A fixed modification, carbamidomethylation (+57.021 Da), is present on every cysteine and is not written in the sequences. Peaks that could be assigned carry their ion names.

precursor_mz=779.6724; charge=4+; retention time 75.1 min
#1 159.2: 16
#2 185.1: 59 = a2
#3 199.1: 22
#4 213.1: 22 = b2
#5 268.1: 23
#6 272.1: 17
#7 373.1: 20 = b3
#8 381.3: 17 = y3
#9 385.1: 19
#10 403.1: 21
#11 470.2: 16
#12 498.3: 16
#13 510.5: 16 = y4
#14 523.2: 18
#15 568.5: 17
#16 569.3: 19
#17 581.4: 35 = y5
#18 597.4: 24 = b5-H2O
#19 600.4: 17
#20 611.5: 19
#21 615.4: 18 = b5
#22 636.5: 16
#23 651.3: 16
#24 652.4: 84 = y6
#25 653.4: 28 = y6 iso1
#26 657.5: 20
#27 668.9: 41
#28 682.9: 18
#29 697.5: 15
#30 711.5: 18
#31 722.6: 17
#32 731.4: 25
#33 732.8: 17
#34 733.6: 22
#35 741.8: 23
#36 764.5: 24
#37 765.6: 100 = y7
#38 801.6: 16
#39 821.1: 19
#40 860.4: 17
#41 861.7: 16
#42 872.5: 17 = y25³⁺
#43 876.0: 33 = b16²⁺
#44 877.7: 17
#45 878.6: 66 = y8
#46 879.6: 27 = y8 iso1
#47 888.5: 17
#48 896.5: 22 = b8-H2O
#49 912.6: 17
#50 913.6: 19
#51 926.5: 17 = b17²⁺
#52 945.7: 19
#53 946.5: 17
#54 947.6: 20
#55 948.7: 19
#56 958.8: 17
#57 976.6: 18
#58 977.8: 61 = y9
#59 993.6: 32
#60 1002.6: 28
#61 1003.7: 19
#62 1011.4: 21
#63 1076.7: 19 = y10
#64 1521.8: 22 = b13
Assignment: VLCELADLQDK(+8)EVGDGTTSVVIIAAELLK(+8)
How sure: 0.99
Modifications: a heavy SILAC label on K11 and a heavy SILAC label on K29; Formula: C123[13C]12H231N29[15N]4O47S; Precursor error: -3.2 ppm; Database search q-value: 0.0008; From protein: T-complex protein 1 subunit alpha (TCP1, P17987); Protein's organism: Homo sapiens; Measured neutral mass: 3114.660 Da

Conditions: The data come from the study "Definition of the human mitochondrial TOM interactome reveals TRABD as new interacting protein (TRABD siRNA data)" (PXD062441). The sample was prepared from Homo sapiens. Experimental condition: strain: HEK293 Flp-In T-REx; material: whole cell lysate; medium: SILAC DMEM high glucose with 10% dialyzed FBS; time: 72 h after siRNA transfection; silac mix: TRABD siRNA versus non-targeting siRNA. Proteins were cut into peptides with trypsin. Which instrument and fragmentation? Orbitrap Ascend and HCD. Fragment tolerance: 0.5 m/z.